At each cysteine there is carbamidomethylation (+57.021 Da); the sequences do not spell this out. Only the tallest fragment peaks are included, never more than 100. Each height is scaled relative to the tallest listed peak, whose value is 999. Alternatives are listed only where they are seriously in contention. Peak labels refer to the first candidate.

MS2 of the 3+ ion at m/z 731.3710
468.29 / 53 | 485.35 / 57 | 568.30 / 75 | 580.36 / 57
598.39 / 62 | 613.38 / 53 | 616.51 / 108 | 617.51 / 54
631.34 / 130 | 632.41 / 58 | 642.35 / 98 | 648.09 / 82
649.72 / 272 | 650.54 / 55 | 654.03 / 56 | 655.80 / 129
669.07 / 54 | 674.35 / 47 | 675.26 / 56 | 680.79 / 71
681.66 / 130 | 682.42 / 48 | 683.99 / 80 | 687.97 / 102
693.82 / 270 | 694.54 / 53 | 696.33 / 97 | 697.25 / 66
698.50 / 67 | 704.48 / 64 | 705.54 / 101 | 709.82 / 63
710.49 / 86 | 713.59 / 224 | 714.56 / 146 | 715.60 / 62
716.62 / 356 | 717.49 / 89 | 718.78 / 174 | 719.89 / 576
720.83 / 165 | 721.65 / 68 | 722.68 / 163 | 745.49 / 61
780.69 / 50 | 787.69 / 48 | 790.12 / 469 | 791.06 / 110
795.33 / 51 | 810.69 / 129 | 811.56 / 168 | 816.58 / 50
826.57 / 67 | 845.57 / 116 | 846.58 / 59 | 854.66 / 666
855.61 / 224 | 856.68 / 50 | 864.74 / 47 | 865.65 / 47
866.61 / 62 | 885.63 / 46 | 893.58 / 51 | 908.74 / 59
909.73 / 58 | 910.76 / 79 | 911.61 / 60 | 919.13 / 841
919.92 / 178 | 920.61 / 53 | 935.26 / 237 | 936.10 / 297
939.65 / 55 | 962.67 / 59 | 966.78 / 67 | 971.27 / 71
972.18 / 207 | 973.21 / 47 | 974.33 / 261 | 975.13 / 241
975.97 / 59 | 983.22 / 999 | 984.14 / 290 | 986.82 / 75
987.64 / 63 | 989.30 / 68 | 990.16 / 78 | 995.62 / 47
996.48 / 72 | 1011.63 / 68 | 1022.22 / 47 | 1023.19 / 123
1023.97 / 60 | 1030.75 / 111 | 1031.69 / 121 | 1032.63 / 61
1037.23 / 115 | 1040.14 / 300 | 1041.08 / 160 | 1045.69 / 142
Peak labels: y6 745.49; y10++ 616.51; y12++ 716.62; y13++ 790.12; y14++ 854.66; y15++ 919.13; y16++ 983.22; y17++ 1040.14; b4 485.35
Best hit: INQEEFAEMQLNITDIKR
Match probability: 99%
Could also be: none in contention
Elemental formula: C94H154N26O32S; Mass error: -1.4 ppm; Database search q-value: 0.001; Observed mass: 2191.091 Da; Residues whose order the peaks leave open: A7-E8, M9-N12, I13-R18

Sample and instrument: Species of origin: Magallana gigas. Peptides were generated by digestion with trypsin. Fragment m/z values are accurate only to about 0.5.